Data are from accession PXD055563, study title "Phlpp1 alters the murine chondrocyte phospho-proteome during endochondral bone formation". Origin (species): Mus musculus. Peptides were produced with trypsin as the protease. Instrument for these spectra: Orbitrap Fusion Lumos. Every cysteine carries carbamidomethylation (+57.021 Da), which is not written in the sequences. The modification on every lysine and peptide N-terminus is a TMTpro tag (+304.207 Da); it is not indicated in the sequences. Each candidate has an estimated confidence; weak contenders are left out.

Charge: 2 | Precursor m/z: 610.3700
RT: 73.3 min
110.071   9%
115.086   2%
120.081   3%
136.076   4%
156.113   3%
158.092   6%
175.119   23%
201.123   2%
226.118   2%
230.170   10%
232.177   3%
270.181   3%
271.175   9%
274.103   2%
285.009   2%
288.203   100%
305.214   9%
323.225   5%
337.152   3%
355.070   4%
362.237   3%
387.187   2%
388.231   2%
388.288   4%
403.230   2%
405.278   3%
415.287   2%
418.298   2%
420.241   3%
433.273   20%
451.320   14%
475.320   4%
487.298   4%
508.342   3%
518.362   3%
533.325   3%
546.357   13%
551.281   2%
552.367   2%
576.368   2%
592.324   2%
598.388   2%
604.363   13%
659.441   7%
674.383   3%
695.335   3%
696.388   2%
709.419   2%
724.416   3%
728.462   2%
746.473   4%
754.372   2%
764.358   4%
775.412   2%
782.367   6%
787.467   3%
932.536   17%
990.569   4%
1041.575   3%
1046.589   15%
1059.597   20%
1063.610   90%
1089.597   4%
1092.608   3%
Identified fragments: 158.092 -> y1-NH3, 175.119 -> y1, 201.123 -> internal-LS, 271.175 -> y2-NH3, 274.103 -> internal-SAD, 288.203 -> y2, 305.214 -> whole tag, 387.187 -> internal-LSAD, 403.230 -> y3, 405.278 -> a1, 433.273 -> b1, 518.362 -> a2, 546.357 -> b2, 659.441 -> b3, 674.383 -> y6, 728.462 -> b4-H2O, 746.473 -> b4, 787.467 -> y7, 932.536 -> b6
Peptide call: QILSADLR (confidence 99%)
Modifications: only the fixed ones | Molecular formula: C47[13C]7H95N13[15N]2O16 | Calculated monoisotopic mass: 1218.7257 Da | Precursor mass error: -0.2 ppm | Matched intensity: 45% | Cleavages seen: 7 of 7 | Species: Mus musculus | Neutral mass: 1218.725 Da | Order not shown by the fragments: none